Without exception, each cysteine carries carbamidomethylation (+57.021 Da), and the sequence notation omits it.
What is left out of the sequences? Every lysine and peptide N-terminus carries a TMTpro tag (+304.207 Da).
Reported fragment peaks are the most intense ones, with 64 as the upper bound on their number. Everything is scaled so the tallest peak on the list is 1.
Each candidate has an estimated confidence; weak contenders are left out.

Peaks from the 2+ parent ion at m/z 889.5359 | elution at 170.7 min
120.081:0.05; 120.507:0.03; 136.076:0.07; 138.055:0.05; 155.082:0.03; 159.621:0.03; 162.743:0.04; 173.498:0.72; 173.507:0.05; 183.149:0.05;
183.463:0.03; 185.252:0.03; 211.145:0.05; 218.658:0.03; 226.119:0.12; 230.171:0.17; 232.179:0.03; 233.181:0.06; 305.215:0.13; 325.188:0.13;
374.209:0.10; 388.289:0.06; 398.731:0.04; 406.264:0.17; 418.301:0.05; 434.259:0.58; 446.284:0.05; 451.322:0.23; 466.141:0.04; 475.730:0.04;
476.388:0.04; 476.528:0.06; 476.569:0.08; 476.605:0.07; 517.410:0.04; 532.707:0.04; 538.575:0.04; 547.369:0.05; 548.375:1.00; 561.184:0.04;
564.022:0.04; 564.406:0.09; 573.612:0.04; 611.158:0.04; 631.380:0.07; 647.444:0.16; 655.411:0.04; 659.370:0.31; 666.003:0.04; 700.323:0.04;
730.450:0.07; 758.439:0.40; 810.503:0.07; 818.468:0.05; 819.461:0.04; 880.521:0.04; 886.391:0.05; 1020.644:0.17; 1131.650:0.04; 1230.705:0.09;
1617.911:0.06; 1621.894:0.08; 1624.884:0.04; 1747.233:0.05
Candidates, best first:
- EPQVPLYVPK (firm)
Modifications: only the fixed ones
Mass error: -3.5 ppm
Share of listed intensity explained: 59%
Protein: Epidermal growth factor receptor kinase substrate 8-like protein 2 (Eps8l2, Q99K30)
Taxon: Mus musculus
Precursor neutral mass: 1777.057 Da
Residues the ladder does not order: P2-Q3, P5-L6
Peak labels: imm(Y) = 136.076; int(PL-CO) = 183.149; int(PL) = 211.145; int(PQ) = 226.119; cleaved tag = 305.215; int(PQV) = 325.188; int(PLY) = 374.209; a1+ = 406.264; b1+ = 434.259; y1+ = 451.322; y2+ = 548.375; a3+ = 631.380; y3+ = 647.444; b3+ = 659.370; a4+ = 730.450; b4+ = 758.439; y4+ = 810.503; y6+ = 1020.644; b7+ = 1131.650; b8+ = 1230.705

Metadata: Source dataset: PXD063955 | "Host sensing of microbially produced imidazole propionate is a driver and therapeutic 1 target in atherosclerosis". Sample source (organism): Mus musculus. Proteins were cut into peptides with trypsin. Spectra were acquired by HCD fragmentation; the instrument was Orbitrap Fusion.